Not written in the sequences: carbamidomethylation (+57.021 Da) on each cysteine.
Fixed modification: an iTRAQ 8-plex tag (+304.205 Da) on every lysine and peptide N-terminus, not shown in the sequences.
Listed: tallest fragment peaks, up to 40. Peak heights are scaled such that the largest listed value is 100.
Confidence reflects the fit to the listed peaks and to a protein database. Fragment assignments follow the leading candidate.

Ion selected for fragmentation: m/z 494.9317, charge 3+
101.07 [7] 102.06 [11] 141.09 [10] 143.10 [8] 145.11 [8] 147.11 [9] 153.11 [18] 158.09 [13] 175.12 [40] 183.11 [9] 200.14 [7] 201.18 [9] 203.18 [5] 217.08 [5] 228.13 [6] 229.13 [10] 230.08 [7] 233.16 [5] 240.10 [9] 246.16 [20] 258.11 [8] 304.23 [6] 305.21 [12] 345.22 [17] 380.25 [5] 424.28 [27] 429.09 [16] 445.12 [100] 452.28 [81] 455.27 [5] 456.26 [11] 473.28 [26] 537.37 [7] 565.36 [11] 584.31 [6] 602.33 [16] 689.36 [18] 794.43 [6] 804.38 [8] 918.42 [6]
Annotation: [(175.12, "y(1) +R"), (246.16, "y(2) +A"), (345.22, "y(3) +V"), (473.28, "y(4) +Q"), (602.33, "y(5) +E"), (689.36, "y(6) +S"), (804.38, "y(7) +D"), (918.42, "y(8) +N"), (452.28, "b(1) +F"), (565.36, "b(2) +L"), (794.43, "b(4) +ND"), (158.09, "y(1)-17"), (229.13, "y(2)-17"), (455.27, "y(4)-18"), (456.26, "y(4)-17"), (584.31, "y(5)-18"), (424.28, "a(1)"), (537.37, "a(2)"), (200.14, "int. LN-28"), (217.08, "int. SE"), (228.13, "int. LN"), (230.08, "int. ND"), (240.10, "int. EQ-18"), (258.11, "int. EQ"), (101.07, "Imm-Q"), (102.06, "Imm-E"), (305.21, "cleaved tag")]
Possible identities: {"FLNDSEQVAR": "confident"}
Modifications: only the fixed ones | Calculated monoisotopic mass: 1481.7781 Da | Explained intensity: 66% | Observed mass: 1481.773 Da

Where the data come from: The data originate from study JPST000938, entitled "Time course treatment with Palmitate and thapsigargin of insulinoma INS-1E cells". The specimen is from Rattus rattus. Conditions of this sample: material: INS-1E insulinoma cells; strain: INS-1E. Cleavage enzyme: trypsin. For these measurements the instrument was LTQ Orbitrap Velos and fragmentation was done by HCD.